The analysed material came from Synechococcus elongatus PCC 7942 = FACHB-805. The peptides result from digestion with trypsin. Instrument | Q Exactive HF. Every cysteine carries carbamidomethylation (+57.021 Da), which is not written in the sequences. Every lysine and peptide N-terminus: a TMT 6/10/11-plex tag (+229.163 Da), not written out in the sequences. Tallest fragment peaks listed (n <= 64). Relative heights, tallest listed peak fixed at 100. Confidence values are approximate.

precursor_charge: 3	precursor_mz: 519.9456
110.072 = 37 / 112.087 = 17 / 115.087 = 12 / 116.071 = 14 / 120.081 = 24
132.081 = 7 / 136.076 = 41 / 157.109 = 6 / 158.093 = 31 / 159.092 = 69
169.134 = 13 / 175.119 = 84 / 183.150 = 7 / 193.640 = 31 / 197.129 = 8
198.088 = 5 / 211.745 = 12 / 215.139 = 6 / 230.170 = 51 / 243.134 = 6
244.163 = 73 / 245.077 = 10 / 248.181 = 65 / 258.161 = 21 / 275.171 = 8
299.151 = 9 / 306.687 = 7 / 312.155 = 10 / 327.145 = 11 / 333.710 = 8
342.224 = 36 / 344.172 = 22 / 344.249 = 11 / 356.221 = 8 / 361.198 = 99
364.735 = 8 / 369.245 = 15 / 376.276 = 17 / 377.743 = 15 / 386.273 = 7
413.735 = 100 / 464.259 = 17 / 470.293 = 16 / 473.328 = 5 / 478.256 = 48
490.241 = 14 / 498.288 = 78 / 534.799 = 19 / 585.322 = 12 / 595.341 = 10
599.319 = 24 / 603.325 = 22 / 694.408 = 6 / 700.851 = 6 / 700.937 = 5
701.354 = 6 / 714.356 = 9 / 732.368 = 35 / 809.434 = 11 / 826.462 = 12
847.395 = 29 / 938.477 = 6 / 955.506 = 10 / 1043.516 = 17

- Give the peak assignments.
  112.087  Imm-R-NH3
157.109  y1-H2O
158.093  y1-NH3
159.092  Imm-W
169.134  int PV-CO
175.119  y1
193.640  b1²⁺
197.129  int PV
215.139  int EL-CO
230.170  cleaved tag
243.134  int EL
245.077  int DE
258.161  b2²⁺
306.687  b3²⁺
312.155  int PVD
344.172  y2-NH3
356.221  b4²⁺
361.198  y2
386.273  b1
413.735  b5²⁺
478.256  b6²⁺
490.241  y3
498.288  b2-NH3
534.799  b7²⁺
595.341  b3-NH3
599.319  b8²⁺
603.325  y4
694.408  b4-NH3
714.356  y5-H2O
732.368  y5
809.434  b5-NH3
826.462  b5
847.395  y6
938.477  b6-NH3
955.506  b6
1043.516  y8

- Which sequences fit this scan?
  REPVDELEWR, probability 0.99

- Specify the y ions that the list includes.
  y1, y2, y3, y4, y5, y6 and y8.